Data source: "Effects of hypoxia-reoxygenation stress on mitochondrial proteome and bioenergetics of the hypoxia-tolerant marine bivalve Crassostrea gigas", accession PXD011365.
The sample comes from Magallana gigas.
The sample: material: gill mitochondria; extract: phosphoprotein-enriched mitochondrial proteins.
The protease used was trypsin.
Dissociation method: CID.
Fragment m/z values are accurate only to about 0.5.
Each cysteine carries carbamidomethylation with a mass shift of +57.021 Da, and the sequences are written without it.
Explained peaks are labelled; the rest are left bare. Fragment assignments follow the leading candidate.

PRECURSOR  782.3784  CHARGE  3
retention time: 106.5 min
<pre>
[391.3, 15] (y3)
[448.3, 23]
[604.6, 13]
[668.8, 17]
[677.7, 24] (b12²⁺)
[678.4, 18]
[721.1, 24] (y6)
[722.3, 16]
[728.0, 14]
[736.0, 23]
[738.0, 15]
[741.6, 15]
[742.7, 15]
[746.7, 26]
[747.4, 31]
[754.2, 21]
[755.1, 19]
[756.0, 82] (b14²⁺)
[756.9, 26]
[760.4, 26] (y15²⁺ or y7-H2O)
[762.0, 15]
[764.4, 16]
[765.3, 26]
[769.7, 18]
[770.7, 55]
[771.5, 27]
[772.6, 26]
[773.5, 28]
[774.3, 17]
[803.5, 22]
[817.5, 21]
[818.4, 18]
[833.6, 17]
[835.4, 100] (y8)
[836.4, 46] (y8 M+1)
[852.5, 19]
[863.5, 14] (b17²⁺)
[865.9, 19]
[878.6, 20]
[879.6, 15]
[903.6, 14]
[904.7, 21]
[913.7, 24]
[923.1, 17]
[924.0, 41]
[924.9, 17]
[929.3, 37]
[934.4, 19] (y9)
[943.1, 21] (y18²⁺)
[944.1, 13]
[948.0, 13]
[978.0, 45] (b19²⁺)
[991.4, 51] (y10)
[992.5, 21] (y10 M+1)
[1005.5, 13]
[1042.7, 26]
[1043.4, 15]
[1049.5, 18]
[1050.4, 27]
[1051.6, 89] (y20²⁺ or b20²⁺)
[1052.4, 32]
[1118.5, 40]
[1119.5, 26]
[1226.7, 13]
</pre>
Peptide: DKCGAFFAESIQGVGGTTQFPK (confident)
Elemental formula: C104H157N27O33S; Mass error: -1.0 ppm; Bonds covered: 7 of 21; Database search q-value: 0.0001